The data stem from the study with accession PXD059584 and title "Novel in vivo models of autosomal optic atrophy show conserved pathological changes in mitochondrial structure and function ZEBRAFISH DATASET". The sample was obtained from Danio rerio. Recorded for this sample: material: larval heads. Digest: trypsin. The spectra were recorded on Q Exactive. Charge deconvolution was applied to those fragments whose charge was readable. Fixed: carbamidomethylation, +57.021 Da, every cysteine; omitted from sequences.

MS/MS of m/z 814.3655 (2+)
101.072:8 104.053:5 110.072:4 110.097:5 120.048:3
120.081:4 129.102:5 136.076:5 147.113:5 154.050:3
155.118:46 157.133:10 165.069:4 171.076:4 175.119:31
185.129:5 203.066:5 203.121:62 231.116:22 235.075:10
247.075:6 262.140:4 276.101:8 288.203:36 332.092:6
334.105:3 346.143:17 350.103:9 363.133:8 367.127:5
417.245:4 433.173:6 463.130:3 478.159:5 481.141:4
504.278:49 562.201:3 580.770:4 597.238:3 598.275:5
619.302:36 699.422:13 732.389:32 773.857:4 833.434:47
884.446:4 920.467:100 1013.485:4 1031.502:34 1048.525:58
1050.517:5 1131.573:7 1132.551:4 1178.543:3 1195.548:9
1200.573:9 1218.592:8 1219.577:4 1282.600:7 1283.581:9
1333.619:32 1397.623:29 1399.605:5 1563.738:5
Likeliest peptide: VMDSM[+15.9949]QSTLDSEIR
Posterior probability: 99%
Other candidates: none
Chemical formula: C64H110N18O27S2
Theoretical neutral mass: 1626.7229 Da
Neutral mass: 1626.716 Da
Order not fixed by the main ion series: V1-M2
Peak labels:
101.072 immonium Q
104.053 immonium M
175.119 y1
203.066 int DS
203.121 a2
231.116 b2
235.075 int SM[+15.9949]
247.075 int MD
276.101 int M[+15.9949]Q
288.203 y2
332.092 int DSM[+15.9949]-H2O
334.105 int MDS
346.143 b3
350.103 int DSM[+15.9949]
363.133 int SM[+15.9949]Q
417.245 y3
433.173 b4
478.159 int DSM[+15.9949]Q
481.141 int MDSM[+15.9949]
504.278 y4
562.201 b5-H2O
619.302 y5
732.389 y6
833.434 y7
920.467 y8
1031.502 y9-NH3
1048.525 y9
1178.543 y10-NH3
1195.548 y10
1218.592 y11-CH4SO
1282.600 y11
1333.619 y12-CH4SO
1397.623 y12